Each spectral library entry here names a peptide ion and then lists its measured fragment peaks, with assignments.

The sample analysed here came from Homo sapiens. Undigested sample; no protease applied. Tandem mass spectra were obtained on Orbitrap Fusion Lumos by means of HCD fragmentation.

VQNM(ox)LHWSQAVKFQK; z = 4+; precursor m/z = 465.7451
117.102 35
120.081 20 imm(F)
129.102 74 y1-H2O
130.065 27
130.086 21 y1-NH3
147.113 24 y1
159.091 35 imm(W)
178.260 100
181.061 13
194.081 12
211.108 21 b2-NH3
228.134 29 b2
251.149 12 internal LH
258.145 14 y2-NH3
262.085 15 internal NM(ox)
373.117 28
422.239 45 y3
468.269 15 y8++
523.616 13
533.931 16
544.948 25 y13+++
545.282 29 y13+++ 13C
550.334 55 y4
554.952 22
560.627 52
576.286 24
581.631 33
581.961 98
622.276 13
623.260 15
629.838 42 y10++
649.402 39 y5
686.380 20 y11++
686.882 21 y11++ 13C
720.440 51 y6
759.899 15 y12++
848.500 14 y7
896.373 13
935.531 32 y8
1121.609 20 y9
Confidence: confident, 99%